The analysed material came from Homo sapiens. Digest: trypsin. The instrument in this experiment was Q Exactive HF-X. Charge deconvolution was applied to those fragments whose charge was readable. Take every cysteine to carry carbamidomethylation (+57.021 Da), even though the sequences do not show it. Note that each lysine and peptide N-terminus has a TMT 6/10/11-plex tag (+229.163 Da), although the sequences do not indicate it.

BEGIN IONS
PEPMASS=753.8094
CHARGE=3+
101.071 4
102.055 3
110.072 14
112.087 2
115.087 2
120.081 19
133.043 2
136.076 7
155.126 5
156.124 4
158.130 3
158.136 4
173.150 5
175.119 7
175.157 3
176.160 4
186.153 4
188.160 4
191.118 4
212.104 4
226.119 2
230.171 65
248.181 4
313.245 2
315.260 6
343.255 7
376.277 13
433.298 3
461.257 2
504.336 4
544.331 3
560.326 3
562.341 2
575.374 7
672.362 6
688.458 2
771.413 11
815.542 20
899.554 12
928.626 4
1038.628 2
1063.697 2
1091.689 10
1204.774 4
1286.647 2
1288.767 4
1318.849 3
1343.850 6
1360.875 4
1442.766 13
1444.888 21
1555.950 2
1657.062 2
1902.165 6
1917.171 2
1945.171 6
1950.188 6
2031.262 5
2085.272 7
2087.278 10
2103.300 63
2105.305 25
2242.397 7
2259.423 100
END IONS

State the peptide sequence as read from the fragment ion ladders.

For precursor m/z 753.8094 and charge 3+: neutral mass 2258.406 Da.

y ladder as read from the C-terminus, with water plus a proton (19.018) as the base:
y1 376.277: +357.259 = K(+229.16)
y2 504.336: +128.059 = Q
y3 575.374: +71.038 = A
y4 688.458: +113.084 = L/I
y6 899.554: +211.096 = possibly N + P (order not shown)
y 1444.888: +545.334 = a stretch of undetermined residues
y 1917.171: +472.283 = possibly D + K(+229.16) (order not shown)
Gap from the last y ion to MH+: 342.24 = L/I with the terminal +229.16

b-ion ladder, read starting at the N-terminus, from a single proton (1.007):
b1 343.255: +342.248 = L/I with the terminal +229.16
b3 815.542: +472.287 = possibly D + K(+229.16) (order not shown)
b4 928.626: +113.084 = L/I
b5 1091.689: +163.063 = Y
b6 1204.774: +113.085 = L/I
b7 1360.875: +156.101 = R

Combined: L<472.287>LYLR<211.096>LAQK. These steps give only the mass of each gap. Any L could be I.

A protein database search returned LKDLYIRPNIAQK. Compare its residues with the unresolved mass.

K(tmt)D weighs 472.285, for the gap of 472.287.
PN weighs 211.096, for the gap of 211.096.
Its calculated mass is 2258.408 Da, and the precursor gives 2258.406.

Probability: 0.99
Identified fragments: 101.07 Q immonium, 112.09 R-NH3 immonium, 136.08 Y immonium, 230.17 cleaved tag, 315.26 a1, 343.26 b1, 376.28 y1, 504.34 y2, 575.37 y3, 688.46 y4, 815.54 b3, 899.55 y6, 928.63 b4, 1038.63 y7-NH3, 1063.70 a5, 1091.69 b5, 1204.77 b6, 1343.85 b7-NH3, 1360.88 b7, 1444.89 y10, 1917.17 y12, 2259.42 precursor